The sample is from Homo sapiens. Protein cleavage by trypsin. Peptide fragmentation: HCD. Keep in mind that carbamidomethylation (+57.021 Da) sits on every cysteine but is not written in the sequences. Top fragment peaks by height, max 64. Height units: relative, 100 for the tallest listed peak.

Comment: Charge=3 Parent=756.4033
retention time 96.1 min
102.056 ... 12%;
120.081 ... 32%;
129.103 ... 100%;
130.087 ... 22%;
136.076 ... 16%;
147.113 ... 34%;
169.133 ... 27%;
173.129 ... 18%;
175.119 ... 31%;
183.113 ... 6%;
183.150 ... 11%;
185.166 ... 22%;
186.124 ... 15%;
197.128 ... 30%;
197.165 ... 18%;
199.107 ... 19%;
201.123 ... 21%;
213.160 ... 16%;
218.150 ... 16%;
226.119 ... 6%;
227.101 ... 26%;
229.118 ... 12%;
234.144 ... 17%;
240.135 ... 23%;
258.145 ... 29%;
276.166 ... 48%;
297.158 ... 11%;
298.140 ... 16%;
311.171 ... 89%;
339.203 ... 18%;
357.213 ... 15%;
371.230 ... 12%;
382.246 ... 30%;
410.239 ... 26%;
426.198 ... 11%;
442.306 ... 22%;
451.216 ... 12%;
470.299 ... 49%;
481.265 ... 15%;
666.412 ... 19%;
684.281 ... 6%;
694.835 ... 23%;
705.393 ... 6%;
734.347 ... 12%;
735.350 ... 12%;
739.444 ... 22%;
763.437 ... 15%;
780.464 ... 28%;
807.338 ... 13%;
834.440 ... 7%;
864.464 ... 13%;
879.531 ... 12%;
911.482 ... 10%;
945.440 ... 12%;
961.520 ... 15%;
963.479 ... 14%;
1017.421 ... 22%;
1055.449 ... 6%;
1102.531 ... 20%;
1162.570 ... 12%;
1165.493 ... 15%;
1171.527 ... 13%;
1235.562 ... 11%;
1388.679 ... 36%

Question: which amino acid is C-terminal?
Lysine [K].

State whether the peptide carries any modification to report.
Negative.

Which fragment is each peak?
mz,ion
129.10,y1-H2O
311.17,int PVN
470.30,b4
1388.68,y12
147.11,y1
258.15,b2
780.46,b7
410.24,int PVNV
694.84,y12 2+
240.14,b2-H2O
130.09,y1-NH3
442.31,a4
201.12,y2-NH3
666.41,b6
339.20,b3-H2O
298.14,int PEA
218.15,y2
357.21,b3
763.44,b7-NH3
963.48,y8
879.53,b8
1162.57,y10
102.06,imm(E)
426.20,int PEAQ
911.48,b16 2+
834.44,y7
705.39,y6
684.28,int PEAQEE

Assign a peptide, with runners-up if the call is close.
KEVIPVNVPEAQEEMKEVAK
Confidence: 99%